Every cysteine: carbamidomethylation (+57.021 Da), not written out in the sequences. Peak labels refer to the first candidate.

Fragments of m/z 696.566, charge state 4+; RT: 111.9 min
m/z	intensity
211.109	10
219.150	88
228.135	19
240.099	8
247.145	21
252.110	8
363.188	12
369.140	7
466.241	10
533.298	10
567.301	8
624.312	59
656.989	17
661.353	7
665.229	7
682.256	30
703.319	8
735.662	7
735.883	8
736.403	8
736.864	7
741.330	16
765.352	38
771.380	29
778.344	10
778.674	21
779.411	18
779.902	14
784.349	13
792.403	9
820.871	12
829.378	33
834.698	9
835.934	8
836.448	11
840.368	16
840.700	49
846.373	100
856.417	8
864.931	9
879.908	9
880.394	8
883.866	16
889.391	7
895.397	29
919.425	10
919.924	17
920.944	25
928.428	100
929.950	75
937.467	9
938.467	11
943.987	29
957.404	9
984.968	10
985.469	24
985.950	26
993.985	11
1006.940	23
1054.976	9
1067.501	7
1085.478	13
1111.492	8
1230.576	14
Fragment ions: {"y3 +QYR": 466.24, "y5 +GT": 624.31, "y6 +F": 771.38, "y13^2": 765.35, "y14^2 +Q": 829.38, "y15^2 +T": 879.91, "y16^2 +P": 928.43, "y17^2 +D": 985.95, "y18^3 +H": 703.32, "y19^2 +N": 1111.49, "y19^3": 741.33, "y20^3 +E": 784.35, "y21^3 +W": 846.37, "y22^3 +F": 895.40, "b2 +VF": 247.15, "b17^2": 1006.94, "y14-NH3^2": 820.87, "y16-H2O^2": 919.43, "y16-NH3^2": 919.92, "a2": 219.15, "internal NH": 252.11}
Top hit: VFWENHDPTQGMRQGNDFGTQYR (near certain, 99%)
Monoisotopic mass: 2782.2306 Da; Share of listed intensity explained: 51%; Bond coverage: 13 of 22; Source protein: Mitochondrial peptide methionine sulfoxide reductase (Msra, Q9D6Y7); Measured neutral mass: 2782.235 Da
Probable co-eluting peptide: VQEQELKYEFEQGLSEK [z=3] - b2 228.14, y3 363.19, y5 533.30, y6 661.35, y8 937.47

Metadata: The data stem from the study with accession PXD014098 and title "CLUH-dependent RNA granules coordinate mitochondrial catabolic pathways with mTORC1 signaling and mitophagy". Sample species: Mus musculus. Recorded for this sample: material: primary hepatocytes; genotype: liver-specific Cluh knockout. The proteins were cleaved with trypsin. The instrument in this experiment was Q Exactive; ions were fragmented by HCD.